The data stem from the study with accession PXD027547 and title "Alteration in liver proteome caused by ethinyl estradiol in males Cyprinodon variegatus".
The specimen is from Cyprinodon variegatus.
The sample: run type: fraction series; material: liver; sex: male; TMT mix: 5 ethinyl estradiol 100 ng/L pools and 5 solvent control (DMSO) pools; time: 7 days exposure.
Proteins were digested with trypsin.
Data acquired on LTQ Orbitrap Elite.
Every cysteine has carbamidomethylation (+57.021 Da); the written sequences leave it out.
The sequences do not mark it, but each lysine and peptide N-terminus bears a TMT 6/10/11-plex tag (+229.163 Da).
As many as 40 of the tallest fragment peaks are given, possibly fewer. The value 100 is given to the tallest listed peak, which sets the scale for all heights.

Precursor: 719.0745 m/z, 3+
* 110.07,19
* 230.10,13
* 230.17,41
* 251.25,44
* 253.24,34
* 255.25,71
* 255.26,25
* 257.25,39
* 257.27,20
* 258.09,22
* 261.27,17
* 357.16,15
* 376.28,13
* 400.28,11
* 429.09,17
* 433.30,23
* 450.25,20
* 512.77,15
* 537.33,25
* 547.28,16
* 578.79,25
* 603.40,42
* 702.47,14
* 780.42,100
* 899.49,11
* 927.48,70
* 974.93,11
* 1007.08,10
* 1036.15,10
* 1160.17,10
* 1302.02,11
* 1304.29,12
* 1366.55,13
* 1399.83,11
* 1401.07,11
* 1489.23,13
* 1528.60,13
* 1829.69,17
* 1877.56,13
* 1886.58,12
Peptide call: GIHQDFPCVAVVGLGK (confidence 99%)
Mods: only the fixed ones
Monoisotopic mass: 2154.2025 Da
Explained intensity: 43%
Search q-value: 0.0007
Observed mass: 2154.202 Da
Cleavage: one end was not made by the enzyme
Order not shown by the fragments: G1-I2, Q4-D5, C8-V11, G13-L14
Annotated peaks:
110.07 imm(H)
230.17 tag ion
357.16 int PCV
376.28 y1
400.28 b2
433.30 y2
512.77 b7^2
537.33 b3
603.40 y4
702.47 y5
780.42 b5
899.49 a6
927.48 b6